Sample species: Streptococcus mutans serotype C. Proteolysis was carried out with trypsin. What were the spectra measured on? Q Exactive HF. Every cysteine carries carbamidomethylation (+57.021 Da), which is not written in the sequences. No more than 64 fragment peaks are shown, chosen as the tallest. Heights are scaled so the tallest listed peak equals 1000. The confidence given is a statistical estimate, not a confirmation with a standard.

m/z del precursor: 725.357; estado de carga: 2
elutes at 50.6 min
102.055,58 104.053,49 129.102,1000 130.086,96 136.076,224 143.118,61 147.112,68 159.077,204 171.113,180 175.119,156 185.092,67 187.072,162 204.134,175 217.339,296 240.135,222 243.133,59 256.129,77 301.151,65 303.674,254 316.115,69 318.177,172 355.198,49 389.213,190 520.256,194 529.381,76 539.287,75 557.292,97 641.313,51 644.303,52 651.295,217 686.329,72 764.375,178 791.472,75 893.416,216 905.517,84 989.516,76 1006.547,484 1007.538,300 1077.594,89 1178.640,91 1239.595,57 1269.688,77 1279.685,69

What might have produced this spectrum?
* DAEKLEIMMANGK: confident, 99%

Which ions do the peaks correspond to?
y1 (147.11) | y2 (204.13) | y3 (318.18) | y4 (389.21) | y5 (520.26) | y6 (651.30) | y7 (764.38) | y8 (893.42) | b2 (187.07) | b3 (316.12) | b5 (557.29) | b6 (686.33) | y1-H2O (129.10) | y1-NH3 (130.09) | y3-NH3 (301.15) | b5-H2O (539.29) | a2 (159.08) | E immonium (102.06) | M immonium (104.05)